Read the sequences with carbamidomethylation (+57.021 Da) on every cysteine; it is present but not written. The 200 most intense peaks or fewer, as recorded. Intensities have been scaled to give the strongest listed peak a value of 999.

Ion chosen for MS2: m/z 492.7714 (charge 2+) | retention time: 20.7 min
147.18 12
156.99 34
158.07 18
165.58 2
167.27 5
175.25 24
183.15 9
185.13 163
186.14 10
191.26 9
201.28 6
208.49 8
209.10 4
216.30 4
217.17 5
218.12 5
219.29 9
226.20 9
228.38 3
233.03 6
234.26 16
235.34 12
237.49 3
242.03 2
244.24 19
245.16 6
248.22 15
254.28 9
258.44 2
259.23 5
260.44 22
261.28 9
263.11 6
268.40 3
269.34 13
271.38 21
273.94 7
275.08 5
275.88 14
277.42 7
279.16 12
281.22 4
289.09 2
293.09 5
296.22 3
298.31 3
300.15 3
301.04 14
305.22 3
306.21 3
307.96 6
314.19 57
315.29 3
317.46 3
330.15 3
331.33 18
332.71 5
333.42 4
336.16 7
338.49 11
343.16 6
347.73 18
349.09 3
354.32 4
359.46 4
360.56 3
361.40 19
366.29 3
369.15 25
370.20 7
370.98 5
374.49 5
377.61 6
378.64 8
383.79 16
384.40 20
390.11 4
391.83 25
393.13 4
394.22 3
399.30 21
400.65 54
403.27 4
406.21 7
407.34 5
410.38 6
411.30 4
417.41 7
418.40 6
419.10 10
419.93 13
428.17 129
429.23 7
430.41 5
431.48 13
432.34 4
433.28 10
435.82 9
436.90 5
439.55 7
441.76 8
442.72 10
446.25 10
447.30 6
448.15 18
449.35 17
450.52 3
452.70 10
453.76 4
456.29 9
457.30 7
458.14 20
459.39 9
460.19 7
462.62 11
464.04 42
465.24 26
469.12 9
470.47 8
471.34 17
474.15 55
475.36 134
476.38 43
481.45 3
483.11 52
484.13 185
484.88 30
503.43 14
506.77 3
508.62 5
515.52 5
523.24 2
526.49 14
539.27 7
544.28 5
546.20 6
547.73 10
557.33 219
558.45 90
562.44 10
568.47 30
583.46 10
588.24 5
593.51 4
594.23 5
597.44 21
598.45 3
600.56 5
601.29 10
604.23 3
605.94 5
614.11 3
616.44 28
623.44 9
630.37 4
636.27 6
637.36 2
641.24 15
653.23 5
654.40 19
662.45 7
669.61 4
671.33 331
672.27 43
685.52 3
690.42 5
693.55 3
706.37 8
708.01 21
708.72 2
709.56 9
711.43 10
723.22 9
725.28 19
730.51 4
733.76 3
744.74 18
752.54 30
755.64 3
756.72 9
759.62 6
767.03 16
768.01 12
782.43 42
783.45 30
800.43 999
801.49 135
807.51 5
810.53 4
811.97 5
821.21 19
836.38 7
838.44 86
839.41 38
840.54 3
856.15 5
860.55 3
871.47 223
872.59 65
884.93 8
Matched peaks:
557.33	y5
671.33	y6
800.43	y7
400.65	y7^2+
871.47	y8
185.13	b2
428.17	b4
838.44	b8
782.43	y7-H2O
429.23	b4 M+1
558.45	y5 M+1
672.27	y6 M+1
801.49	y7 M+1
839.41	b8 M+1
872.59	y8 M+1
Suggested sequence: IAENPEALK (confidence 0.99)
Modified residues: none
Calculated monoisotopic mass: 983.5288 Da
Mass error: -0.5 ppm
Share of listed intensity explained: 55%
Bond coverage: 5 of 8
Neutral mass: 983.528 Da
Cleavage: one end was not made by the enzyme

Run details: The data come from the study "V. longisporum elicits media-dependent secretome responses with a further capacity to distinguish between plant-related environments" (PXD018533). Source species: Verticillium longisporum. Recorded for this sample: strain: Vl43; material: culture supernatant (exoproteome); medium: simulated xylem medium; time: 4 days in test medium after 4 days pre-culture. The digesting enzyme was trypsin. The peptide ions were fragmented by CID; the mass spectrometer was LTQ Orbitrap Velos. Fragment m/z values are accurate only to about 0.5.